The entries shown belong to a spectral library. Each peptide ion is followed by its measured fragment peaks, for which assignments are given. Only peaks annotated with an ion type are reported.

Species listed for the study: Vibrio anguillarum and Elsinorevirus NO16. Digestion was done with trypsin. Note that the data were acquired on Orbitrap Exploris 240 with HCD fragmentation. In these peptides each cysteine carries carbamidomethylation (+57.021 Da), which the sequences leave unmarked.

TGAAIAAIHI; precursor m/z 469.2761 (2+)
110.071: 614 (imm. H)
115.086: 71 (int(AA-CO))
129.066: 88 (int(GA))
131.081: 272 (a2)
143.082: 41 (int(AA))
157.133: 122 (int(AI-CO))
159.076: 1000 (b2)
185.128: 98 (int(AI))
200.103: 77 (int(GAA))
212.103: 81 (b3-H2O)
230.113: 647 (b3)
251.150: 196 (y2-H2O)
256.165: 205 (int(AAI))
269.160: 942 (y2)
273.157: 64 (a4)
283.141: 51 (b4-H2O)
301.150: 193 (b4)
322.185: 64 (int(AIH))
327.202: 117 (int(AAIA))
382.245: 104 (y3)
393.224: 120 (int(AAIH))
453.282: 89 (y4)
524.319: 276 (y5)
637.404: 85 (y6)
708.443: 71 (y7)
Match confidence: 0.99

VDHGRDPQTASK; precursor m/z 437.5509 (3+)
110.071: 738 (imm. H)
129.102: 1000 (y1-H2O)
130.086: 646 (y1-NH3)
147.113: 454 (y1)
187.108: 183 (a2)
215.102: 119 (b2)
216.134: 172 (y2-H2O)
225.098: 117 (int(DH-CO))
226.118: 129 (int(PQ))
234.144: 498 (y2)
253.093: 342 (int(DH))
305.181: 168 (y3)
329.157: 154 (int(GRD))
340.659: 134 (b6++)
366.188: 360 (y10+++)
406.231: 217 (y4)
453.214: 230 (b8++)
466.217: 329 (int(DHGR))
480.248: 338 (y9++)
494.735: 142 (b9-H2O++)
548.778: 371 (y10++)
606.290: 229 (y11++)
631.338: 221 (y6)
680.309: 114 (b6)
Match confidence: 0.99

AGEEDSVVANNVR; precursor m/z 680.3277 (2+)
101.071: 70 (a2)
102.055: 326 (imm. E)
129.066: 244 (b2)
159.077: 82 (int(GE-CO))
175.119: 203 (y1)
187.071: 224 (int(GE))
230.114: 54 (a3)
241.082: 119 (int(EE-H2O))
245.076: 42 (int(ED))
257.161: 36 (y2-NH3)
258.109: 216 (b3)
259.090: 98 (int(EE))
274.186: 48 (y2)
298.104: 38 (int(GEE-H2O))
316.114: 99 (int(GEE))
371.202: 70 (y3-NH3)
387.151: 74 (b4)
388.231: 66 (y3)
399.198: 51 (int(VANN))
431.141: 43 (int(GEED))
502.179: 43 (b5)
502.273: 169 (y4)
556.286: 39 (y5-NH3)
571.203: 44 (b6-H2O)
573.310: 601 (y5)
655.355: 46 (y6-NH3)
672.379: 1000 (y6)
771.447: 322 (y7)
858.479: 526 (y8)
973.505: 478 (y9)
1084.540: 52 (y10-H2O)
1102.549: 239 (y10)
Match confidence: 0.99